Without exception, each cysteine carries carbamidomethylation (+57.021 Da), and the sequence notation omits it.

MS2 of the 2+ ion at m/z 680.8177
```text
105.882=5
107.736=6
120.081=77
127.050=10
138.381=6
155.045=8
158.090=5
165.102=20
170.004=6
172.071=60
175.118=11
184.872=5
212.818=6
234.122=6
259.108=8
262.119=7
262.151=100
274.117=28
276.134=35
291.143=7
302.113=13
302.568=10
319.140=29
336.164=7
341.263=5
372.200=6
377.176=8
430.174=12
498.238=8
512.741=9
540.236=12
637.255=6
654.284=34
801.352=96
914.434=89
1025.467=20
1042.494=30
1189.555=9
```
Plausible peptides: {"GNFQLFNYDSR": 0.99}
Share of listed intensity explained: 84%
Measured neutral mass: 1359.621 Da
What each peak is: 120.081 [F immonium]; 155.045 [b2-17]; 158.090 [y1-17]; 172.071 [b2]; 175.118 [y1]; 234.122 [int. NF-28]; 262.119 [int. NF]; 262.151 [y2]; 276.134 [int. FQ]; 291.143 [a3]; 302.113 [b3-17]; 319.140 [b3]; 377.176 [y3]; 430.174 [b4-17]; 512.741 [y8-18(2+)]; 540.236 [y4]; 637.255 [y5-17]; 654.284 [y5]; 801.352 [y6]; 914.434 [y7]; 1025.467 [y8-17]; 1042.494 [y8]; 1189.555 [y9]

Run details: The biological material was derived from Aspergillus brasiliensis CBS 101740. Sample details: strain: CBS 101740; material: conidia; treatment: untreated control; dose: 0 J/cm2. The protease here was trypsin. These spectra were measured on Q Exactive HF.